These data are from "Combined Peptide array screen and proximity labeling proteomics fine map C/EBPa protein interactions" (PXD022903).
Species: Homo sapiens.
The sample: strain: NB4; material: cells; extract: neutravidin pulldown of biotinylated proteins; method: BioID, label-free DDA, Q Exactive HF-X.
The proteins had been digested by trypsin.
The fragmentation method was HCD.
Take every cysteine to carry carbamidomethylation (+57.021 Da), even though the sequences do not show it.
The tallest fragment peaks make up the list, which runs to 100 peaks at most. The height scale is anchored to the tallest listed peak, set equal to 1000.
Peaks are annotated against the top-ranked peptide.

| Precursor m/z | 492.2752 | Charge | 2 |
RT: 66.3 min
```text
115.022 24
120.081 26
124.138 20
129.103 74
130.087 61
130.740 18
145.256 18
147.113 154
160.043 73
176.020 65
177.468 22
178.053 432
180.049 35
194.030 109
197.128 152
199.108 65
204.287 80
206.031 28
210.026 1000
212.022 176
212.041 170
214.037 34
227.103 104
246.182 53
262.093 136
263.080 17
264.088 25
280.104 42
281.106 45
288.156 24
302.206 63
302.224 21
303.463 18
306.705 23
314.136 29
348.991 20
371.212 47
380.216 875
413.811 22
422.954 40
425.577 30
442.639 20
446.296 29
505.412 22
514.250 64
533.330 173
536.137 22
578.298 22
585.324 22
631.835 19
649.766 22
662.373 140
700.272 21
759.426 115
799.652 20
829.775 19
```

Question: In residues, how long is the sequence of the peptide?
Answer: Residues: 9.

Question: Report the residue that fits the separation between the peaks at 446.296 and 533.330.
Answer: Measured gap 87.034 versus residue mass 87.032: a match to serine (S).

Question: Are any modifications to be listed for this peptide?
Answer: Yes. Reportable: cyclisation to pyroglutamate on the N-terminus.

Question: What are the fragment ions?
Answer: 147.113 is y1, 246.182 is y2, 446.296 is y4, 533.330 is y5, 662.373 is y6, 759.426 is y7, 380.216 is y7^2, 129.103 is y1-18, 130.087 is y1-17, 371.212 is y7-18^2, 197.128 is a2, 288.156 is int. SSL, 314.136 is int. PES, 514.250 is int. PESSL

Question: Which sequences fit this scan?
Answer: [-17.0265]-QLPESSLVK
Certainty: firm
Alternative assignments: n/a

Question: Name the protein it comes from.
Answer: CCAAT/enhancer-binding protein alpha (CEBPA, P49715), residues 344 to 352.

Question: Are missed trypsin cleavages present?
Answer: None were missed.